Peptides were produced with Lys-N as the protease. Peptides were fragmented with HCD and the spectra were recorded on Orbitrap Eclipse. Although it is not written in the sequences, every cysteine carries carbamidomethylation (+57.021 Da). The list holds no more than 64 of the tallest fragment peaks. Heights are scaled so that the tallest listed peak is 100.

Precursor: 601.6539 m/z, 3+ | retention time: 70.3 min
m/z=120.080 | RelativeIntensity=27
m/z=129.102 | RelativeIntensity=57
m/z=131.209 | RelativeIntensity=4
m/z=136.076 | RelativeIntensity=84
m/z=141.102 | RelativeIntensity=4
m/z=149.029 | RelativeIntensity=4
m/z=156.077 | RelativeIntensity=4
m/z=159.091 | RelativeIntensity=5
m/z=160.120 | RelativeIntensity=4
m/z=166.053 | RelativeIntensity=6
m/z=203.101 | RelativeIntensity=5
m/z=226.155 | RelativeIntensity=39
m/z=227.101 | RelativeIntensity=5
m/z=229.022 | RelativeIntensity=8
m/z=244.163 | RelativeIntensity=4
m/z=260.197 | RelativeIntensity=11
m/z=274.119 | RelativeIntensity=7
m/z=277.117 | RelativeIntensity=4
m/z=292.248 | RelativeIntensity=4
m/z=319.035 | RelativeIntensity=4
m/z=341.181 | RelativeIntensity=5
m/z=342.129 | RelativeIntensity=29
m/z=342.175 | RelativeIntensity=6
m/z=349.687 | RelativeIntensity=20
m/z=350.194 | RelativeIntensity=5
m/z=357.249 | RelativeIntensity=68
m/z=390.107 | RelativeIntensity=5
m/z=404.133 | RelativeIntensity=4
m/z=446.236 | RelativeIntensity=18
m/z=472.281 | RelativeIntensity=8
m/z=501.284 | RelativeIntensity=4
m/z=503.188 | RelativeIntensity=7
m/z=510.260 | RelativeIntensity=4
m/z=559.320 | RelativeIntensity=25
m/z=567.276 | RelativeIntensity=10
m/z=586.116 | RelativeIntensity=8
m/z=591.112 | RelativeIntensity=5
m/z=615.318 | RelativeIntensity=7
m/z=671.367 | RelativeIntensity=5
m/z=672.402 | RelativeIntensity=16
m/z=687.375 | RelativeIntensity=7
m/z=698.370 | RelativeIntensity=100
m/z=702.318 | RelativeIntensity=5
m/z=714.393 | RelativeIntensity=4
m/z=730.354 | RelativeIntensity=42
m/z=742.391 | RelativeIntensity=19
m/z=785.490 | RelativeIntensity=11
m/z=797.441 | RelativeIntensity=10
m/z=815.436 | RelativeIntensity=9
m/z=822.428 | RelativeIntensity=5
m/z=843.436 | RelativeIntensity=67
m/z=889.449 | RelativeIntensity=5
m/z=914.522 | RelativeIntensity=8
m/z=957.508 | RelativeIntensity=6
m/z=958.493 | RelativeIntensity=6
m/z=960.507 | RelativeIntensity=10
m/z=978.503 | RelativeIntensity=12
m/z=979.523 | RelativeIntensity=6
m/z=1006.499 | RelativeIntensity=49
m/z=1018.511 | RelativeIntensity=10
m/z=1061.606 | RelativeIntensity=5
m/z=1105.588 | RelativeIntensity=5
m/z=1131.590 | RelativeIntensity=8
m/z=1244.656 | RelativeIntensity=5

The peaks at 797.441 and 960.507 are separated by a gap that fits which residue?
The interval measures 163.066 and matches tyrosine (Y), residue mass 163.063.

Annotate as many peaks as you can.
y_2 +KL = 260.197, y_3 +P = 357.249, y_4 +D = 472.281, y_6 +PE = 698.370, y_6^2+ = 349.687, y_7 +V = 797.441, y_8 +Y = 960.507, b_4 = 501.284, b_6 +GG = 615.318, b_7 +D = 730.354, b_8 +I = 843.436, b_9 +Y = 1006.499, b_10 +V = 1105.588, y_6-NH3^2+ = 341.181, a_8 = 815.436, a_9 = 978.503, int PK = 226.155, int PE = 227.101, int LC = 274.119, int PED = 342.129, int CGGD = 390.107, int PEDPK = 567.276, immonium Y = 136.076

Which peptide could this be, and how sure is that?
* KVLCGGDIYVPEDPKL (confidence 0.90)

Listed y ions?
y2, y3, y4, y6, y7 and y8.